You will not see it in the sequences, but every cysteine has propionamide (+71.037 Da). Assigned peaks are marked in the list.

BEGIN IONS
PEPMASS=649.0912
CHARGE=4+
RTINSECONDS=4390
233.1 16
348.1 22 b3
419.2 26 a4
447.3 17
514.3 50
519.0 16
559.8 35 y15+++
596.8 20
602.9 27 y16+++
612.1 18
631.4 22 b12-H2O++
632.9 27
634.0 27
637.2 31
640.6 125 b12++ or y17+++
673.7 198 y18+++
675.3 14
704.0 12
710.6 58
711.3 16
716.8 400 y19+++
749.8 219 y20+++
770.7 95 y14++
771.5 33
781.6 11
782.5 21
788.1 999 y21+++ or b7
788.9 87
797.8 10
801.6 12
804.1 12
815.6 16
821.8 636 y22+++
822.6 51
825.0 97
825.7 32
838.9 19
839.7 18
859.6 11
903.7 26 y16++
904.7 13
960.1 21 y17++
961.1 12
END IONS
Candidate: MTDVEVIEHPGAALIVPFLDRDR [high, 99%]
Modified residues: none
Molecular formula: C115H185N31O35S
Theoretical neutral mass: 2592.3370 Da
Precursor mass error: -0.5 ppm
Share of listed intensity explained: 79%
Cleavages seen: 8 of 22

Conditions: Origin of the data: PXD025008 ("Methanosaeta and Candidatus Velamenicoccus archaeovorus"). Sample details: run type: fraction series; organism: Methanosaeta and Candidatus Velamenicoccus archaeovorus (enrichment culture); material: cells; medium: methanogenic medium with limonene as carbon source; extract: 10 000 S pellet (10kS cells); fraction: gel slice 10. The digesting enzyme was trypsin. Spectra were acquired by CID fragmentation; the instrument was LTQ Orbitrap Velos. The fragment scans are low resolution (about ±0.5 m/z).